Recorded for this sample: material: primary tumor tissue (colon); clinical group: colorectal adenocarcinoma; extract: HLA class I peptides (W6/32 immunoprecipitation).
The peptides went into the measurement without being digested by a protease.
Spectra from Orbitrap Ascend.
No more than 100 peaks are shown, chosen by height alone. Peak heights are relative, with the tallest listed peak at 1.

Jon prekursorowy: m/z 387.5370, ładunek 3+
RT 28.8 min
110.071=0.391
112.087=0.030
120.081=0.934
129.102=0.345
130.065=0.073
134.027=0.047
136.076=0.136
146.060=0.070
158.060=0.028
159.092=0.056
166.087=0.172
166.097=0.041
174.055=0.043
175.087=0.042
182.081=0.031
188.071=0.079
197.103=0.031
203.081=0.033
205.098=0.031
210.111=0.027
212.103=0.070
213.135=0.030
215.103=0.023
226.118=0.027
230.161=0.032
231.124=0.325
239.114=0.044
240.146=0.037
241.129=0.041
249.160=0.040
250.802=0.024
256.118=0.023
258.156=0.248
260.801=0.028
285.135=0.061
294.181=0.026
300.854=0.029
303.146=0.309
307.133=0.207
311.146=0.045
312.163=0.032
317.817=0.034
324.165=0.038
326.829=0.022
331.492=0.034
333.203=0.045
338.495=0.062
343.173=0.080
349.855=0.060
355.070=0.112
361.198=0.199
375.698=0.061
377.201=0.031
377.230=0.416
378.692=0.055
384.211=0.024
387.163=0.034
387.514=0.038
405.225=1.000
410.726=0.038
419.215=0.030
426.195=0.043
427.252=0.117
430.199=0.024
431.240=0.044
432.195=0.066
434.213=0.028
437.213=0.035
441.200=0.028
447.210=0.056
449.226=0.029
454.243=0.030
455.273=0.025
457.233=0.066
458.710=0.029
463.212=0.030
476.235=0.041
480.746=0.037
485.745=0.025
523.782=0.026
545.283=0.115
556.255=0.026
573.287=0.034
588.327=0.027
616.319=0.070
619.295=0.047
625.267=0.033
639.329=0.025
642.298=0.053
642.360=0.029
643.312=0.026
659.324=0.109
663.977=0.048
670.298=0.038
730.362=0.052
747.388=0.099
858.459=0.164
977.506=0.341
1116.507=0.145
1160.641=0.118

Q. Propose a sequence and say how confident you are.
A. RTFPNNKHF
Confidence: near certain, 99%

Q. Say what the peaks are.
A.
b3 405.225
imm F 120.081
a3 377.230
imm H 110.071
b8-H2O 977.506
y2 303.146
b2 258.156
y1 166.087
b7 858.459
y4 545.283
y5 659.324
internal PN 212.103
b5 616.319
y2-H2O 285.135
y6²⁺ 378.692
y5-NH3 642.298
b6 730.362
y3 431.240
b2-NH3 241.129
b2-H2O 240.146
a2 230.161
internal PNNK 454.243
imm R-NH3 112.087
a5 588.327

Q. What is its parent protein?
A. TBC1 domain family member 2A (TBC1D2, Q9BYX2), residues 676 to 684.

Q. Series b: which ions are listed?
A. b2, b3, b5, b6 and b7.

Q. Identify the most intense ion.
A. The identity of the m/z 405.225 peak is b3: the first 3 residues (RTF), charge 1+.

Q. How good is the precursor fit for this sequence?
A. The deviation from the calculated m/z of 387.5368 is +0.4 ppm.